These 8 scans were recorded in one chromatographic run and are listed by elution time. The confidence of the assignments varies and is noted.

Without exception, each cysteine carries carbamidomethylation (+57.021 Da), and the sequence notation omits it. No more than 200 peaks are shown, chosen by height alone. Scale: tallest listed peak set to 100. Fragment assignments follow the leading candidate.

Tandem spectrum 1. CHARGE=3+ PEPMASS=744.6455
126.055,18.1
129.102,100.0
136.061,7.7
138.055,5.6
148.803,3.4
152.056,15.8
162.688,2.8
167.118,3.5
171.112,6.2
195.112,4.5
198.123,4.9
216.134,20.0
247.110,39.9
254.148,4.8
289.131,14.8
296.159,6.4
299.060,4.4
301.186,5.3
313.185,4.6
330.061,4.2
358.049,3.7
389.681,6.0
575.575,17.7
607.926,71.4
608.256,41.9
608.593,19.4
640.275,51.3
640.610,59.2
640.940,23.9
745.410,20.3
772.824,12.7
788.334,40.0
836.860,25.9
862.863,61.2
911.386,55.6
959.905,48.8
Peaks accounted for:
* 247.110 = y2
* 389.681 = y6(2+)
* 216.134 = b2
* 313.185 = b3
* 254.148 = b5(2+)
* 862.863 = y14-H3PO4(2+)
* 911.386 = y15-H3PO4(2+)
* 959.905 = y16-H3PO4(2+)
* 198.123 = b2-H2O
* 296.159 = b3-NH3
ID: SKPPPTYES(ph)EEEDKCKPM
Certainty: 50%
Lower-ranked matches: SKPPPT(ph)YESEEEDKCKPM [40%]
Protein match: Bromodomain-containing protein 4 (BRD4, O60885)
Neutral mass: 2230.915 Da

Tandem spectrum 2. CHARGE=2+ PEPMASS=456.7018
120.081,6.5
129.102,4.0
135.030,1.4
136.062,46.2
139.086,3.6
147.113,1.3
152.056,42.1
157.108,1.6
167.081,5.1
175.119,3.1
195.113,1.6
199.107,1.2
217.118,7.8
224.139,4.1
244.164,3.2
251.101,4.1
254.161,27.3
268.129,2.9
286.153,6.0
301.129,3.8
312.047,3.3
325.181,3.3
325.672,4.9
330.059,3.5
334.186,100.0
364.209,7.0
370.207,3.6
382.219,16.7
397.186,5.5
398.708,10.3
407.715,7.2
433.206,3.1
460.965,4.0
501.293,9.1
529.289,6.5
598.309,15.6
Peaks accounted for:
* 217.118 = y2
* 254.161 = b2
* 382.219 = b3
* 529.289 = b4
* 199.107 = y2-H2O
* 433.206 = y4-H3PO4
* 364.209 = b3-H2O
* 598.309 = b5-H3PO4
* 501.293 = a4
* 407.715 = prec-H3PO4(2+)
* 120.081 = imm. F
ID: RPQFS(ph)PT
Certainty: 98%
Modifications: phosphorylation on S5
Protein match: HEAT repeat-containing protein 3 (HEATR3, Q7Z4Q2)
Neutral mass: 911.389 Da

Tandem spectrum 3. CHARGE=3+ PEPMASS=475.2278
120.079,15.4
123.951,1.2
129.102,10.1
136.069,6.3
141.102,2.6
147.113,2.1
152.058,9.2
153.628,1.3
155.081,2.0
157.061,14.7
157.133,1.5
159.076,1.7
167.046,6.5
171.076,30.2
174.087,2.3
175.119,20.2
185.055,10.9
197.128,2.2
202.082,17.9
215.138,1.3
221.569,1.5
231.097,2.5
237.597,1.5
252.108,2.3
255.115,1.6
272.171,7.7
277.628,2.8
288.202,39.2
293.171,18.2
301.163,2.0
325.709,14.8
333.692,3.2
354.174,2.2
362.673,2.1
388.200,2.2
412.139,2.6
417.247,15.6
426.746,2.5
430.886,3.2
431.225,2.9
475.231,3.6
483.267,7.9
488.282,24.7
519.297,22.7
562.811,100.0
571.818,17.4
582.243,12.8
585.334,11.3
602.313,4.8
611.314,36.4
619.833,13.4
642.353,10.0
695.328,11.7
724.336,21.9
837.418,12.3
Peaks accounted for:
* 175.119 = y1
* 288.202 = y2
* 417.247 = y3
* 488.282 = y4
* 585.334 = y5
* 293.171 = y5(2+)
* 642.353 = y6
* 202.082 = b2
* 519.297 = y10-H3PO4(2+)
* 562.811 = y11-H3PO4(2+)
* 619.833 = y12-H3PO4(2+)
* 185.055 = b2-NH3
* 174.087 = a2
* 475.231 = prec(3+)
* 155.081 = internal-GP
* 301.163 = internal-SGR
ID: SNSGRLS(ph)GPAELR
Certainty: 95%
Modifications: phosphorylation on S7
Protein match: Melanoma inhibitory activity protein 2 (MIA2, Q96PC5)
Neutral mass: 1422.662 Da

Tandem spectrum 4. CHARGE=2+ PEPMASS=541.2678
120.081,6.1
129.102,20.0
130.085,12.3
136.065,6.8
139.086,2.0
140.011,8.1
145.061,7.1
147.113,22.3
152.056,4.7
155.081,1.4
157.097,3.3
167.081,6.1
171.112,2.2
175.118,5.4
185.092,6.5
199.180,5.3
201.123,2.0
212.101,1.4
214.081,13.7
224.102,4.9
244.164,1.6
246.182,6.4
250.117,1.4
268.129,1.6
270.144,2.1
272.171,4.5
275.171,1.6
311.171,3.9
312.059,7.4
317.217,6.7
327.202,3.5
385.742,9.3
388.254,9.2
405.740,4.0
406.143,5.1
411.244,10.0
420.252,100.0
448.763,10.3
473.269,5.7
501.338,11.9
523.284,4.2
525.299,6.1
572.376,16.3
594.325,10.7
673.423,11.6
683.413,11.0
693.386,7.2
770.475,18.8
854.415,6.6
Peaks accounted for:
* 147.113 = y1
* 246.182 = y2
* 317.217 = y3
* 388.254 = y4
* 501.338 = y5
* 572.376 = y6
* 673.423 = y7
* 770.475 = y8
* 385.742 = y8(2+)
* 145.061 = b2
* 312.059 = b3
* 129.102 = y1-H2O
* 130.085 = y1-NH3
* 420.252 = y9-H3PO4(2+)
* 448.763 = y10-H3PO4(2+)
* 214.081 = b3-H3PO4
* 171.112 = internal-AV
* 270.144 = internal-PTA
* 327.202 = internal-ALAA
* 525.299 = internal-PTALAA
ID: SGS(ph)PTALAAVK
Certainty: 99%
Modifications: phosphorylation on S3
Protein match: Transcriptional regulator QRICH1 (QRICH1, Q2TAL8)
Neutral mass: 1080.521 Da

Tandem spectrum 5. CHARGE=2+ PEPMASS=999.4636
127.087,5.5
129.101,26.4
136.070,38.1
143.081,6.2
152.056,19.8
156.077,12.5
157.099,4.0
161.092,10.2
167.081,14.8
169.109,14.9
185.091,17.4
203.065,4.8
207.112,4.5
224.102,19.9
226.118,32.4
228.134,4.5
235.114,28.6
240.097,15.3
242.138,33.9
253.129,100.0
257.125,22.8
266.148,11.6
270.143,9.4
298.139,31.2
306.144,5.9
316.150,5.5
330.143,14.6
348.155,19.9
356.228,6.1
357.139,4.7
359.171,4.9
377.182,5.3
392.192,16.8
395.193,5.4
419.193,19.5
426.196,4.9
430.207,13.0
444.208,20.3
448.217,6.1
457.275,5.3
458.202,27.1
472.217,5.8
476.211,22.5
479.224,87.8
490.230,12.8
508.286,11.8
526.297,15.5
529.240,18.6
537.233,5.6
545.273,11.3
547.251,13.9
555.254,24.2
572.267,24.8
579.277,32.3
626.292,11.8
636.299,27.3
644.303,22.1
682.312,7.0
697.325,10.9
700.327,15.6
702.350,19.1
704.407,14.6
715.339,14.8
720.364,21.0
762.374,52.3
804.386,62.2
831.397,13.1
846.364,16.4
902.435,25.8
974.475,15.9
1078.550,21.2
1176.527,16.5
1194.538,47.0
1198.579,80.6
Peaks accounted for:
* 161.092 = y2
* 395.193 = y4
* 579.277 = y6
* 636.299 = y7
* 804.386 = y9
* 228.134 = b2
* 356.228 = b3
* 457.275 = b4
* 1194.538 = b11
* 143.081 = y2-H2O
* 377.182 = y4-H2O
* 526.297 = b5-H3PO4
* 974.475 = b9-H2O
* 1176.527 = b11-H2O
ID: INKTS(ph)PVTASDPAGPSYAAA
Certainty: 80%
Lower-ranked matches: INKTSPVT(ph)ASDPAGPSYAAA [5%]
Protein match: DNA repair protein XRCC1 (XRCC1, P18887)
Neutral mass: 1996.913 Da

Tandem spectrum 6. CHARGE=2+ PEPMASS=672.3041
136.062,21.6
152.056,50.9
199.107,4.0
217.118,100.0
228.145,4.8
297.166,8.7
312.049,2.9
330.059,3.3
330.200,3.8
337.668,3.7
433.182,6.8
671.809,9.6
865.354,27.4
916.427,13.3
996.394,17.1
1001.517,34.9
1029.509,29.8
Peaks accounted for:
* 217.118 = y2
* 330.200 = y3
* 228.145 = b2
* 199.107 = y2-H2O
* 297.166 = b3-H3PO4
* 865.354 = b9-H2O
* 433.182 = b9-H2O(2+)
* 916.427 = b10-H3PO4
* 996.394 = b10-H2O
* 1029.509 = b11-H3PO4
ID: RAS(ph)GTTAGTMLPT
Certainty: 70%
Lower-ranked matches: RASGTT(ph)AGTMLPT [10%]; RASGT(ph)TAGTMLPT [10%]
Protein match: Isoform 2 of Diacylglycerol kinase zeta (DGKZ, Q13574-1)
Neutral mass: 1342.594 Da

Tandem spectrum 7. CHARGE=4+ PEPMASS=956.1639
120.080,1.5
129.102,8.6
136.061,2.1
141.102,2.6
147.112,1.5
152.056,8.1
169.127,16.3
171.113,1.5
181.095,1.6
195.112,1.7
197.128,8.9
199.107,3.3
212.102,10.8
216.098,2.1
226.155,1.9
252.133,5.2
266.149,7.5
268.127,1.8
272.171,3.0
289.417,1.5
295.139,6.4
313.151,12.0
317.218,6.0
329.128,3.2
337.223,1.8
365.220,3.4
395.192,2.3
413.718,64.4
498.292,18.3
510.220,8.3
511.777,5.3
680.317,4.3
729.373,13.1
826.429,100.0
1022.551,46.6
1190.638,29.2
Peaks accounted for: -
ID: none found
Neutral mass: 3820.626 Da

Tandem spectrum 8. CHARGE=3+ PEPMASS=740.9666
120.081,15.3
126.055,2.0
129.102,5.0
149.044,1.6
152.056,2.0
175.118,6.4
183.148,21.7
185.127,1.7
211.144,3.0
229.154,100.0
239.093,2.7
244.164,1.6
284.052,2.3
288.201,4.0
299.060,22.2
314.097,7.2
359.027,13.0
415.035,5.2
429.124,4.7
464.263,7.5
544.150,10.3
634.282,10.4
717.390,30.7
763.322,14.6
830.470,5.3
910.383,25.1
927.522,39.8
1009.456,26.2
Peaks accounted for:
* 229.154 = y2
* 634.282 = b6
* 763.322 = b7
* 910.383 = b8
* 1009.456 = b9
* 211.144 = y2-H2O
* 120.081 = imm. F
ID: KGGEFDEFVNDDT(ph)DDDLPI
Certainty: 90%
Modifications: phosphorylation on T13
Protein match: RNA polymerase-associated protein CTR9 homolog (CTR9, Q6PD62)
Neutral mass: 2219.878 Da

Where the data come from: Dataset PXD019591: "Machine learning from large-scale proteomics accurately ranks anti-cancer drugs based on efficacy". In terms of species, the sample is from Homo sapiens. The sample: material: cancer cell line. Digest: trypsin. The instrument was Q Exactive Plus.